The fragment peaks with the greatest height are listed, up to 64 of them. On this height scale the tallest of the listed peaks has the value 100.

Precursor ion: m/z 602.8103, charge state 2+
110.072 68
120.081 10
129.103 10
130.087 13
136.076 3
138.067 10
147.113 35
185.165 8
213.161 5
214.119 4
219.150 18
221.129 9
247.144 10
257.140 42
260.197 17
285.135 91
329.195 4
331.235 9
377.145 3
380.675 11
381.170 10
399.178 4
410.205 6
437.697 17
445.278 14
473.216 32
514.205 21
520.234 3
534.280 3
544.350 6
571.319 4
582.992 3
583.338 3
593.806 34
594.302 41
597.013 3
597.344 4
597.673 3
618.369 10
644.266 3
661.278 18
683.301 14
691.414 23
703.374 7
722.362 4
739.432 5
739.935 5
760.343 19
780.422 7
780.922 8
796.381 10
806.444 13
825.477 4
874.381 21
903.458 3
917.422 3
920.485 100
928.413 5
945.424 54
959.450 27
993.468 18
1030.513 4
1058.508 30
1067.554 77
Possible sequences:
  HFNDFVNAIK	near certain
Modifications: none; Formula: C56H81N15O15; Calculated mass: 1203.6037 Da; Precursor error: +2.0 ppm; Bond coverage: 9 of 9; Observed mass: 1203.606 Da; Residues whose order the peaks leave open: none
Peak assignments:
110.072 68 immonium H
120.081 10 immonium F
129.103 10 y1-18
130.087 13 y1-17
136.076 3 ?
138.067 10 ?
147.113 35 y1
185.165 8 ?
213.161 5 ?
214.119 4 int. VN
219.150 18 int. FV-28
221.129 9 ?
247.144 10 int. FV
257.140 42 a2
260.197 17 y2
285.135 91 b2
329.195 4 ?
331.235 9 y3
377.145 3 int. FND
380.675 11 b6(2+)
381.170 10 b3-18
399.178 4 b3
410.205 6 ?
437.697 17 b7(2+)
445.278 14 y4
473.216 32 b8(2+)
514.205 21 b4
520.234 3 ?
534.280 3 y9(2+)
544.350 6 y5
571.319 4 ?
582.992 3 ?
583.338 3 ?
593.806 34 prec-18(2+)
594.302 41 prec-17(2+)
597.013 3 ?
597.344 4 ?
597.673 3 ?
618.369 10 ?
644.266 3 ?
661.278 18 b5
683.301 14 ?
691.414 23 y6
703.374 7 ?
722.362 4 ?
739.432 5 ?
739.935 5 ?
760.343 19 b6
780.422 7 ?
780.922 8 ?
796.381 10 ?
806.444 13 y7
825.477 4 ?
874.381 21 b7
903.458 3 y8-17
917.422 3 ?
920.485 100 y8
928.413 5 ?
945.424 54 b8
959.450 27 ?
993.468 18 ?
1030.513 4 a9
1058.508 30 b9
1067.554 77 y9

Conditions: The sample derives from Homo sapiens. Frag. method: HCD.